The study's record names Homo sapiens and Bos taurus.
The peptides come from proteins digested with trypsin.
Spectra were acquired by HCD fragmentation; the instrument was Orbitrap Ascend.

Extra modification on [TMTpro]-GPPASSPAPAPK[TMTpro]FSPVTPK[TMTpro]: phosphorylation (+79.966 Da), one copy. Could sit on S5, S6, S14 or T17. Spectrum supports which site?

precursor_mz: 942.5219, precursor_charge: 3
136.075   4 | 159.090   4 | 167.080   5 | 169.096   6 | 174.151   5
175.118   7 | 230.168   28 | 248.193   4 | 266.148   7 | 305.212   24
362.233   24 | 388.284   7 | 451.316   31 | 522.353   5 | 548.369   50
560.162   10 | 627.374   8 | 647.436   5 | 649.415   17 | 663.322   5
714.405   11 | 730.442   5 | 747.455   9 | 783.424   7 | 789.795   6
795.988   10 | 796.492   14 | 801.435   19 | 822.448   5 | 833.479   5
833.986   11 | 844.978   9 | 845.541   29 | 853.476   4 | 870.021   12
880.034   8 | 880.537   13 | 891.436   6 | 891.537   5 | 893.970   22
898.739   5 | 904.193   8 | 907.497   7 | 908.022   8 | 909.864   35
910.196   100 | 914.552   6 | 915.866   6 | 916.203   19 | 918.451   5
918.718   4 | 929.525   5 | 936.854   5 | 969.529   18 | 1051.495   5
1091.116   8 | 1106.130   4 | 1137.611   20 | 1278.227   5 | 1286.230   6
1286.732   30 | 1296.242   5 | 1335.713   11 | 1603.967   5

ion(s): y_3 at 649.415 and y_5 at 845.541 | fits: S14 | does not fit: T17. The evidence from b_6 at 801.435, b_8 at 969.529 and b_10 at 1137.611 fits S14 and not S6. The ions b_6 at 801.435, b_8 at 969.529 and b_10 at 1137.611 fit S14 and not S5. Site assignment: S14 ([TMTpro]-GPPASSPAPAPK[TMTpro]FS[Phospho]PVTPK[TMTpro]).

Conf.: very strong
Annotated peaks: 169.096 (int(PA)) | 266.148 (int(PPA)) | 305.212 (cleaved tag) | 362.233 (b_1) | 451.316 (y_1) | 548.369 (y_2) | 627.374 (b_4) | 649.415 (y_3) | 714.405 (b_5) | 783.424 (b_6-18) | 795.988 (y_9-98^2+) | 796.492 (y_9-98^2+ isotope) | 801.435 (b_6) | 833.986 (b_12^2+) | 844.978 (y_9^2+) | 845.541 (y_5) | 880.034 (y_11-98^2+) | 880.537 (y_11-98^2+ isotope) | 909.864 (prec-98^3+) | 910.196 (prec-98^3+ isotope) | 914.552 (y_6-98) | 936.854 (prec-17^3+) | 969.529 (b_8) | 1137.611 (b_10)